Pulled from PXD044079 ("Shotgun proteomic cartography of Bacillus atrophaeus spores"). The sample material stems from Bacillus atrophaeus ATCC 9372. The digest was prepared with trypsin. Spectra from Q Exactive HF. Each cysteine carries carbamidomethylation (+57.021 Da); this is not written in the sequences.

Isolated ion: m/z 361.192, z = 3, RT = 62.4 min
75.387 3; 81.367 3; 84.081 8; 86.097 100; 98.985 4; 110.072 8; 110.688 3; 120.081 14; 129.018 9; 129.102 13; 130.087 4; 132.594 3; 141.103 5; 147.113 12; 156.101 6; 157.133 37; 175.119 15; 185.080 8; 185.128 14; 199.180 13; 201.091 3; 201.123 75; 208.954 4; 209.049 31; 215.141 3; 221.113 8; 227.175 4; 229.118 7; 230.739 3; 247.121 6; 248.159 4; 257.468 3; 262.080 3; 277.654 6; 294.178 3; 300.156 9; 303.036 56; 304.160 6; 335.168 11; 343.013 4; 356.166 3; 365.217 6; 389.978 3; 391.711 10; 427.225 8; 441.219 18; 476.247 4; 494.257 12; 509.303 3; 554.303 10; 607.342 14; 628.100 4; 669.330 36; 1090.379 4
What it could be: {"DIALDLHER": 0.99}
Mods: none
Theoretical neutral mass: 1080.5564 Da
Share of listed intensity explained: 56%
Bonds covered: 7 of 8
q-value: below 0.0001
Protein: Zinc finger DksA/TraR C4-type domain-containing protein (BATR1942_13230, A0ABN3ZFH5)
Position in protein: 65-73
Species: Bacillus atrophaeus
Observed mass: 1080.554 Da
Order not shown by the fragments: D1-I2
Peak identities: 86.10 = imm. L/I | 110.07 = imm. H | 157.13 = internal IA-CO | 175.12 = y1 | 185.13 = internal IA | 201.12 = a2 | 221.11 = y3++ | 229.12 = b2 | 277.65 = y4++ | 300.16 = b3 | 304.16 = y2 | 335.17 = y5++ | 391.71 = y6++ | 427.23 = y7++ | 441.22 = y3 | 554.30 = y4 | 669.33 = y5